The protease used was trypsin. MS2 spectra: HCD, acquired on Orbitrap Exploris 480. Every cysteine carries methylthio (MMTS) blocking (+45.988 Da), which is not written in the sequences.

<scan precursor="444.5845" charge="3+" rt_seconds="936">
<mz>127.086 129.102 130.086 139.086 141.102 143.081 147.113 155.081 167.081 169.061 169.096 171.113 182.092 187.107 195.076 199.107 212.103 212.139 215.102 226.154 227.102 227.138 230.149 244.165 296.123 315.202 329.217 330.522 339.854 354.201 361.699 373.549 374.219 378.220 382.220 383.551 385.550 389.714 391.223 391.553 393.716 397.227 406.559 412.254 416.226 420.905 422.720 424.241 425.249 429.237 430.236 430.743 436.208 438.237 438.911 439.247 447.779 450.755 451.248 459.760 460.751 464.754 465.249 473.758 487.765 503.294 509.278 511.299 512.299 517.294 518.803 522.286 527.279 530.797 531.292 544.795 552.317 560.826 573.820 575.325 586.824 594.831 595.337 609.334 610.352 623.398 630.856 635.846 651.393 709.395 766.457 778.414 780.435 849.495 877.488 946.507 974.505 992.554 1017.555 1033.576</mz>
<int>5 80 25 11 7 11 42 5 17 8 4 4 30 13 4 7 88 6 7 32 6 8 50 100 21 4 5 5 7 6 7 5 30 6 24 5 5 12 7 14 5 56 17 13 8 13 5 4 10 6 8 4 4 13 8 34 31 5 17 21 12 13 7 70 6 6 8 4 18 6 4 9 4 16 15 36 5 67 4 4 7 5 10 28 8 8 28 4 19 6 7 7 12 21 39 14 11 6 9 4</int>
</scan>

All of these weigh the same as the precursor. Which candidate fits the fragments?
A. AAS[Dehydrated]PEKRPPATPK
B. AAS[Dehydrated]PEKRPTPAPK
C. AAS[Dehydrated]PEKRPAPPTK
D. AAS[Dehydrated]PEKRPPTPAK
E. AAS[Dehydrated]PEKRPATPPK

Option: B; peptide: AAS[Dehydrated]PEKRPTPAPK. How many b and y ions match? 13 for A, 18 for B, 11 for C, 14 for D and 14 for E.

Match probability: 90%
Marked peaks:
ion	m/z
y2	244.165
b3	212.103
y1-H2O	129.102
y10++	560.826
y11+++	397.227
y1	147.113
b11++	544.795
y2-H2O	226.154
y8++	447.779
y10+++	374.219
y12++	630.856
y1-NH3	130.086
internal-S[Dehydrated]PE	296.123
y9++	512.299
y4	412.254
y12+++	420.905
b9++	460.751
b2	143.081
y11++	595.337
b10	1017.555
y6	610.352
b10++	509.278
y2-NH3	227.138
p-NH3+++	438.911
y11-NH3++	586.824
y7	766.457
b7++	361.699
y9-H2O++	503.294
internal-PEKRPT	709.395
y10-NH3++	552.317
y3	315.202
internal-PEKR	511.299